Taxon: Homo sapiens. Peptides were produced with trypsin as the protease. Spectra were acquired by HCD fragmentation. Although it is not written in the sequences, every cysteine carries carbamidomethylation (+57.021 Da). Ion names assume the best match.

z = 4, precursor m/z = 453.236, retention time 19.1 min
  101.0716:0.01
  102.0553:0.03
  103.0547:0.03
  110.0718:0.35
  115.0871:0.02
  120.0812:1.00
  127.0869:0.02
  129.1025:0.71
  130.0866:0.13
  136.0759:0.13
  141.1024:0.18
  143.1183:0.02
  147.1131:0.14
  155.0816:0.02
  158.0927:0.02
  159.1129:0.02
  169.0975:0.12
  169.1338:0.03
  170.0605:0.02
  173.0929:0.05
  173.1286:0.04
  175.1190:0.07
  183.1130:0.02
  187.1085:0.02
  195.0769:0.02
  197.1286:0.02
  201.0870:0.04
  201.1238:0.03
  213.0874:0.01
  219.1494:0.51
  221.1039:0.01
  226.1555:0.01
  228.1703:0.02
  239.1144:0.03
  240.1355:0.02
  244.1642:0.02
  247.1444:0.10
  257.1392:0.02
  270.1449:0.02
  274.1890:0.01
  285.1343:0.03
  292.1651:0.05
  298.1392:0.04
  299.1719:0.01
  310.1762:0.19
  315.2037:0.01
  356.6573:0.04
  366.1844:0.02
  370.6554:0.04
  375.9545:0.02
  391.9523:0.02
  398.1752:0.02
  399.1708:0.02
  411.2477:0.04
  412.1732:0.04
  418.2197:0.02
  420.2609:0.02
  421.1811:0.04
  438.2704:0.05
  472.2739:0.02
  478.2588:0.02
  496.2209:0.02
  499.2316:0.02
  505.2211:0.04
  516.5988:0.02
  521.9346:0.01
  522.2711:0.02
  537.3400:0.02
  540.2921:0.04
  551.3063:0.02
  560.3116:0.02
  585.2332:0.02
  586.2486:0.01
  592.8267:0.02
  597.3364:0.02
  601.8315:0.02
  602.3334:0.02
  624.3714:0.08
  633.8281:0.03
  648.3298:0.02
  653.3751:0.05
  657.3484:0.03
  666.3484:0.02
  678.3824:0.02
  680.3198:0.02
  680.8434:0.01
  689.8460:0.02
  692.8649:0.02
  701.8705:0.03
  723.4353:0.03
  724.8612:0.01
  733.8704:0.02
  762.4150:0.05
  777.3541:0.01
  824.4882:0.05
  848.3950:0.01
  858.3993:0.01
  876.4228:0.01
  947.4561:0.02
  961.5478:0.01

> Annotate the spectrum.
y_1 at 147.1131 | y_2 at 310.1762 | y_3 at 438.2704 | y_4 at 537.3400 | y_5 at 624.3714 | y_6 at 723.4353 | y_7 at 824.4882 | y_8 at 961.5478 | y_10++ at 560.3116 | y_11++ at 633.8281 | y_13++ at 733.8704 | y_14+++ at 521.9346 | b_2 at 247.1444 | y_1-H2O at 129.1025 | y_1-NH3 at 130.0866 | y_2-H2O at 292.1651 | y_3-H2O at 420.2609 | y_8-H2O++ at 472.2739 | y_10-H2O++ at 551.3063 | y_11-CH4SO++ at 601.8315 | y_13-CH4SO++ at 701.8705 | y_13-H2O++ at 724.8612 | a_2 at 219.1494 | int. PA-CO at 141.1024 | int. VS-CO at 159.1129 | int. PA at 169.0975 | int. VP-CO at 169.1338 | int. AE-CO at 173.0929 | int. TV-CO at 173.1286 | int. TV-H2O at 183.1130 | int. VS at 187.1085 | int. VP at 197.1286 | int. AE at 201.0870 | int. TV at 201.1238 | int. TH-H2O at 221.1039 | int. VK at 228.1703 | int. TH at 239.1144 | int. PAE at 298.1392 | int. SVK at 315.2037 | imm(E) at 102.0553 | imm(H) at 110.0718 | imm(F) at 120.0812 | imm(Y) at 136.0759 | y_14+++ 13C at 522.2711 | y_11-CH4SO++ 13C at 602.3334

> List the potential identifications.
1. FVPAEM(ox)GTHTVSVKYK, 99%